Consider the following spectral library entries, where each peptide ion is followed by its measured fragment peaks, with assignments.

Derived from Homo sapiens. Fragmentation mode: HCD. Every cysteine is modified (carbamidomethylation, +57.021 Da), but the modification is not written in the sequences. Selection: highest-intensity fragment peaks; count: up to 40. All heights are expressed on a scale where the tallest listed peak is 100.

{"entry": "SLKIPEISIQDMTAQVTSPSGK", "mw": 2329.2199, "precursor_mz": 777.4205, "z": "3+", "mass_to_charge": [120.081, 129.102, 136.076, 173.129, 175.119, 201.123, 204.134, 227.103, 244.093, 291.167, 329.218, 340.186, 370.207, 388.219, 409.208, 424.291, 442.302, 447.255, 475.250, 576.299, 668.401, 675.368, 727.901, 734.457, 759.378, 760.359, 760.420, 767.917, 781.483, 783.388, 786.400, 803.425, 850.503, 868.514, 874.462, 975.509, 1105.531, 1106.547, 1221.578, 1349.639], "h": [11, 78, 12, 34, 23, 28, 16, 24, 25, 13, 20, 35, 12, 100, 16, 12, 79, 13, 45, 64, 23, 45, 33, 33, 14, 15, 15, 13, 22, 22, 18, 33, 21, 26, 45, 33, 17, 20, 28, 17], "ion": ["", "y1-H2O", "", "a2", "", "b2", "y2", "int(PE)", "int(QD)", "y3", "b3", "int(IPE)", "y4-H2O", "y4", "", "b4-H2O", "b4", "", "y5", "y6", "b6", "y7", "", "", "", "", "", "", "b7", "", "y8-NH3", "y8", "b8-H2O", "b8", "y9", "y10", "", "y11", "y12", "y13"]}
Conf.: 0.99

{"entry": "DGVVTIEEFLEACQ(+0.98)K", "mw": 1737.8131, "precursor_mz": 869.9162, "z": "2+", "mass_to_charge": [129.103, 173.056, 187.145, 201.124, 215.140, 227.102, 243.134, 244.130, 258.145, 272.125, 275.171, 296.198, 355.162, 369.178, 371.194, 373.173, 402.183, 406.164, 420.192, 454.231, 468.247, 472.242, 473.234, 507.225, 519.249, 567.316, 618.255, 636.268, 696.359, 749.353, 843.411, 896.420, 1025.463, 1136.500, 1154.506, 1267.593, 1350.633, 1351.619, 1368.640, 1467.707], "h": [4, 8, 6, 8, 5, 4, 4, 25, 4, 100, 4, 6, 12, 4, 15, 8, 8, 4, 4, 24, 15, 14, 7, 39, 4, 14, 5, 36, 4, 20, 4, 29, 30, 9, 73, 35, 5, 4, 66, 19], "ion": ["y1-H2O", "b2", "int(TI-CO)", "int(VT)", "int(TI)", "", "int(IE)", "a3", "y2-H2O", "b3", "", "", "", "", "b4", "", "", "int(EEF)", "", "b5-H2O", "", "b5", "", "y4", "int(IEEF)", "b6-H2O", "y5-H2O", "y5", "b7-H2O", "y6", "b8", "y7", "y8", "y9-H2O", "y9", "y10", "y11-H2O", "y11-NH3", "y11", "y12"]}
Conf.: 0.99

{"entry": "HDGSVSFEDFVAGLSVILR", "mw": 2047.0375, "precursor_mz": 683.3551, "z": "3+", "mass_to_charge": [120.081, 143.118, 171.113, 175.119, 219.150, 227.067, 235.108, 245.077, 253.094, 263.103, 277.119, 288.204, 392.147, 401.288, 430.184, 478.206, 479.179, 487.698, 496.217, 500.357, 547.233, 561.232, 565.238, 583.249, 587.389, 610.765, 700.474, 712.306, 730.318, 757.495, 828.532, 859.360, 927.601, 956.375, 974.387, 1093.462, 1103.446, 1121.457, 1220.526, 1348.585], "h": [60, 3, 3, 9, 3, 3, 7, 6, 4, 3, 3, 6, 7, 9, 6, 6, 6, 7, 11, 15, 3, 9, 9, 14, 38, 5, 15, 5, 14, 88, 100, 10, 19, 5, 73, 5, 5, 47, 7, 7], "ion": ["imm F", "int(VA-CO)", "int(VA)", "y1", "", "int(ED-H2O)", "int(SF)", "int(ED)", "b2", "int(DF)", "int(FE)", "y2", "int(FED)", "y3", "b8++", "b5-H2O", "int(SFED)", "b9++", "b5", "y4", "", "b10++", "b6-H2O", "b6", "y5", "b11++", "y6", "b7-H2O", "b7", "y7", "y8", "b8", "y9", "b9-H2O", "b9", "a10", "b10-H2O", "b10", "b11", "b13"]}
Conf.: 0.99

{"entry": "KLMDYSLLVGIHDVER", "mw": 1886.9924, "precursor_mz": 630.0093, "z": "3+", "mass_to_charge": [110.072, 120.082, 129.103, 136.076, 159.093, 169.134, 170.061, 175.120, 201.124, 217.138, 226.120, 255.150, 272.177, 284.010, 328.163, 403.232, 413.216, 462.752, 471.991, 496.998, 518.260, 526.249, 649.353, 655.319, 693.398, 768.399, 786.397, 795.393, 822.444, 823.916, 825.425, 851.440, 879.473, 924.494, 953.518, 964.520, 1011.515, 1012.520, 1016.536, 1037.579], "h": [31, 44, 97, 35, 30, 36, 17, 39, 15, 28, 20, 24, 31, 16, 42, 18, 16, 17, 13, 24, 33, 19, 46, 53, 17, 13, 23, 41, 20, 18, 100, 24, 31, 59, 22, 20, 14, 15, 14, 27], "ion": ["imm H", "", "", "imm Y", "", "", "", "y1", "int(SL)", "", "", "", "", "", "y5++", "y3", "y7++", "y8++", "", "", "y4", "", "", "y5", "", "y6", "", "", "", "y14++", "y7", "b7", "", "y8", "", "b8", "", "", "", "y9"]}
Conf.: 0.99